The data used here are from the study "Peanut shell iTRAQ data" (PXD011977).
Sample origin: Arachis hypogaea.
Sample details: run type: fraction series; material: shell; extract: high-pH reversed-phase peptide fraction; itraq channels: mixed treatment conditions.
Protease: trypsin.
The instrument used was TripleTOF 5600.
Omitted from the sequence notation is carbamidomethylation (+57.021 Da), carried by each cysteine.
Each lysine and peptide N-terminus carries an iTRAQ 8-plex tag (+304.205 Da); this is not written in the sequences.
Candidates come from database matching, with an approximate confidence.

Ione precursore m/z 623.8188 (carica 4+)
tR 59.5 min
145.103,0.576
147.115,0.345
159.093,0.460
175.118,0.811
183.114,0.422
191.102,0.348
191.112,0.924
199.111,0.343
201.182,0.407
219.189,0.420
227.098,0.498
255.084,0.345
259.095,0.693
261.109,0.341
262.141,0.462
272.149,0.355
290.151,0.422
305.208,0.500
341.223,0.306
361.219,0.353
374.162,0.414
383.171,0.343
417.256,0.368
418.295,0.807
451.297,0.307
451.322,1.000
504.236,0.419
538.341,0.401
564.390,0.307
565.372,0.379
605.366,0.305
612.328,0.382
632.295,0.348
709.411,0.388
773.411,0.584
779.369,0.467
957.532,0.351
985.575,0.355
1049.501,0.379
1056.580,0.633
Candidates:
* IFSGFTPEFLAQAFQVDDR 99%
Calculated monoisotopic mass: 2491.2690 Da | Precursor error: -9.2 ppm | Intensity explained: 26% | Cleavages seen: 10 of 18 | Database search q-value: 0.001 | Observed mass: 2491.246 Da | Cleavage: one end was not made by the enzyme
Fragment assignments: 175.118 (y1) | 290.151 (y2) | 418.295 (b1) | 504.236 (y4) | 565.372 (b2) | 632.295 (y5) | 709.411 (b4) | 779.369 (y6) | 957.532 (b6) | 1049.501 (y9)